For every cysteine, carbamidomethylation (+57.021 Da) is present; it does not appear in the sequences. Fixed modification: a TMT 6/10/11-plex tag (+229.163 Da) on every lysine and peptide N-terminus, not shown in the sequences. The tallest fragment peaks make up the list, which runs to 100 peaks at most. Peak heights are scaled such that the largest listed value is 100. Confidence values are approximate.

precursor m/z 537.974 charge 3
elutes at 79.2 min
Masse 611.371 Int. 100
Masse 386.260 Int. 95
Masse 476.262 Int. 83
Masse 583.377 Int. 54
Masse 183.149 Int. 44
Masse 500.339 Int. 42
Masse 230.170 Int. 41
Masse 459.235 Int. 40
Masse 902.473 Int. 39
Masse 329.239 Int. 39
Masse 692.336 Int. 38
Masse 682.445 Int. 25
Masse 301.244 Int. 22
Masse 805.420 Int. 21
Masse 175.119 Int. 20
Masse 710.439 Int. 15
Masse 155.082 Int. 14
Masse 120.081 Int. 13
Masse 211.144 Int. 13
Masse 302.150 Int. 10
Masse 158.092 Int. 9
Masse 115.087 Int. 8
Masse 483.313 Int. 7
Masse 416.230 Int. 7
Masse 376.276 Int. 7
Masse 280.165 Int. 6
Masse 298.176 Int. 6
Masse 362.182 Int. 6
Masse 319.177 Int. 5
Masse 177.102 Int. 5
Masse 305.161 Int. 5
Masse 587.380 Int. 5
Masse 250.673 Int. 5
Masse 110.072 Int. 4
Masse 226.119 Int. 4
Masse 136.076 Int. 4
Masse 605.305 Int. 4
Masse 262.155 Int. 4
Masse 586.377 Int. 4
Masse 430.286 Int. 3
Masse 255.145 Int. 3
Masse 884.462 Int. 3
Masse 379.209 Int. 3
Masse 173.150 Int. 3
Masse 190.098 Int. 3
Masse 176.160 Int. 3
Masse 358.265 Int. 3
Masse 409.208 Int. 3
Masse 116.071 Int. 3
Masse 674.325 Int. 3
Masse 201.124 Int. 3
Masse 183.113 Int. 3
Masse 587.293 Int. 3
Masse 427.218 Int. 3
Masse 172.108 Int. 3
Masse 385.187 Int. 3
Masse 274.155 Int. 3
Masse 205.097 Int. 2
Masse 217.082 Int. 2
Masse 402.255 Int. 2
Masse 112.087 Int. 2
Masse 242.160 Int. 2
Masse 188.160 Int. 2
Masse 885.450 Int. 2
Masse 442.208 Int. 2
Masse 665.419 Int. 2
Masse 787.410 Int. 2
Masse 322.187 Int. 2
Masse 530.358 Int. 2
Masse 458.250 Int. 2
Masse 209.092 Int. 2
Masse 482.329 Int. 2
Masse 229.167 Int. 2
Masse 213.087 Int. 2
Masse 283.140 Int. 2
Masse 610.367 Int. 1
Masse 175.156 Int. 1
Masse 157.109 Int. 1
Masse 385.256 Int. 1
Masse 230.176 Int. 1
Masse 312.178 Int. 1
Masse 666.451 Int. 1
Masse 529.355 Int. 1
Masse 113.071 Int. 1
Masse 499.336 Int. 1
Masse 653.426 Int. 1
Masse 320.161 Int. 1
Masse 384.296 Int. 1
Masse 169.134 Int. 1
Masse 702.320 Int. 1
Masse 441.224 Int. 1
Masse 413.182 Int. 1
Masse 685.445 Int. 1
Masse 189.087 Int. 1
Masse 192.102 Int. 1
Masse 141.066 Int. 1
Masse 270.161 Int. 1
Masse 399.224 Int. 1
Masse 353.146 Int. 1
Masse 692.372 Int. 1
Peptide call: VGPQVPLSEPGFR - 99%
Elemental formula: C71[13C]4H119N18[15N]O20 | Backbone bonds with an ion: 12 of 12 | Precursor neutral mass: 1610.900 Da
Interpreted peaks: 112.087 Imm-R-NH3, 120.081 Imm-F, 155.082 internal-GP, 157.109 y1-H2O, 158.092 y1-NH3, 175.119 y1, 177.102 internal-GF-CO, 183.113 internal-LS-H2O, 183.149 internal-PL-CO, 189.087 internal-SE-CO, 201.124 internal-LS, 205.097 internal-GF, 211.144 internal-PL, 217.082 internal-SE, 226.119 internal-PQ, 230.170 intact tag, 280.165 internal-PLS-H2O, 283.140 internal-GPQ, 298.176 internal-PLS, 301.244 a1, 302.150 internal-PGF, 305.161 y2-NH3, 322.187 y2, 329.239 b1, 358.265 a2, 362.182 y3-NH3, 379.209 y3, 386.260 b2, 427.218 internal-PLSE, 458.250 y4-H2O, 459.235 y4-NH3, 476.262 y4, 483.313 b3, 583.377 a4, 587.293 y5-H2O, 605.305 y5, 611.371 b4, 674.325 y6-H2O, 682.445 a5, 692.336 y6, 710.439 b5, 787.410 y7-H2O, 805.420 y7, 884.462 y8-H2O, 885.450 y8-NH3, 902.473 y8

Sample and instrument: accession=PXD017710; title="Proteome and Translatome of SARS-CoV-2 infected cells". The sample comes from Homo sapiens. Recorded for this sample: run type: fraction series; material: cells; fraction: 5. The protein sample was treated with trypsin for digestion. These are HCD spectra acquired on Q Exactive HF.